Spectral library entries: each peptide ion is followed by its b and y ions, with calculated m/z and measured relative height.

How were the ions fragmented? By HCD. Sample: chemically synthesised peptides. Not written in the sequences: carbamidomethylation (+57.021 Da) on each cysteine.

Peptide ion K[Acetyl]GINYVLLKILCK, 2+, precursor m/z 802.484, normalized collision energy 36
147.113:800 = y1
228.134:10000 = b2
307.143:5601 = y2
341.218:5601 = b3
420.228:4099 = y3
455.261:1600 = b4
533.312:2700 = y4
618.325:2700 = b5
661.407:1000 = y5
774.491:2500 = y6
887.575:3501 = y7
986.643:1300 = y8

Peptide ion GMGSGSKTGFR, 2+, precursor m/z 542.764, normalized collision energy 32
175.119:1600 = y1
189.069:2900 = b2
246.091:1400 = b3
304.679:300 = y5²⁺
322.187:200 = y2
333.123:500 = b4
348.195:300 = y6²⁺
376.706:1600 = y7²⁺
379.209:1700 = y3
390.144:100 = b5
420.222:3401 = y8²⁺
448.733:10000 = y9²⁺
477.176:200 = b6
480.257:3899 = y4
514.253:2900 = y10²⁺
605.271:200 = b7
608.352:2100 = y5
695.383:1899 = y6
706.319:300 = b8
752.405:4099 = y7
763.340:100 = b9
839.437:1801 = y8
896.458:8599 = y9
910.409:200 = b10

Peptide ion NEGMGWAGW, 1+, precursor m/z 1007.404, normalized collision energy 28
205.097:1400 = y1
244.093:2500 = b2
262.119:2700 = y2
301.114:7598 = b3
333.156:3899 = y3
489.176:2700 = b5
519.235:3401 = y4
576.257:2600 = y5
675.255:6899 = b6
707.297:1200 = y6
746.293:10000 = b7
764.318:3401 = y7
803.314:3101 = b8
893.361:800 = y8

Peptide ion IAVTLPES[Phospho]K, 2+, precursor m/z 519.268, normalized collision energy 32
147.113:400 = y1
185.128:10000 = b2
284.197:1100 = b3
314.111:400 = y2
385.245:900 = b4
498.329:100 = b5
540.207:8198 = y4
653.291:2000 = y5
754.338:3899 = y6
853.407:3101 = y7
924.444:2100 = y8

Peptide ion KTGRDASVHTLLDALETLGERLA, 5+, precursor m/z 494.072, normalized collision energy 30
203.139:200 = y2
273.156:100 = y5²⁺
329.698:700 = y6²⁺
351.853:200 = b10³⁺
359.240:500 = y3
380.222:300 = y7²⁺
389.547:200 = b11³⁺
427.242:200 = b12³⁺
465.584:2200 = b13³⁺
476.752:300 = b9²⁺
488.283:800 = y4
489.263:2800 = b14³⁺
526.958:200 = b15³⁺
527.275:500 = b10²⁺
545.304:10000 = y5
569.972:400 = b16³⁺
583.817:500 = b11²⁺
584.328:200 = y16³⁺
603.655:300 = b17³⁺
640.359:400 = b12²⁺
658.388:1700 = y6
697.873:2500 = b13²⁺
733.392:7300 = b14²⁺
759.436:1100 = y7
789.934:3000 = b15²⁺
854.455:1801 = b16²⁺
888.479:400 = y8

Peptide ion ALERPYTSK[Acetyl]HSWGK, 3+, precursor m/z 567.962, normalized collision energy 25
147.113:1000 = y1
185.128:1200 = b2
204.134:1000 = y2
307.656:1400 = y5²⁺
390.214:400 = y3
392.709:400 = y6²⁺
436.225:500 = y7²⁺
477.246:1801 = y4
486.749:1600 = y8²⁺
613.320:1400 = b10²⁺
614.305:2600 = y5
616.807:400 = y10²⁺
656.836:1500 = b11²⁺
694.857:1100 = y11²⁺
730.388:500 = b6
749.875:1300 = b12²⁺
759.378:10000 = y12²⁺
778.386:1899 = b13²⁺
784.410:500 = y6
815.920:1899 = y13²⁺
831.436:400 = b7
871.442:900 = y7
918.468:400 = b8
1088.573:1000 = b9

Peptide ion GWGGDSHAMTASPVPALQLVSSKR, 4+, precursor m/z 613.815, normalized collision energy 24
244.108:3101 = b2
301.130:100 = b3
432.266:200 = y12³⁺
461.277:200 = y13³⁺
477.278:200 = y4
536.219:100 = b11²⁺
549.835:1899 = y10²⁺
576.346:200 = y5
579.735:200 = b12²⁺
647.896:1000 = y12²⁺
660.695:300 = y19³⁺
689.430:100 = y6
691.412:600 = y13²⁺
718.044:700 = y21³⁺
726.930:300 = y14²⁺
737.051:10000 = y22³⁺
777.454:400 = y15²⁺
817.489:100 = y7
842.974:300 = y16²⁺
878.493:200 = y17²⁺
1098.663:500 = y10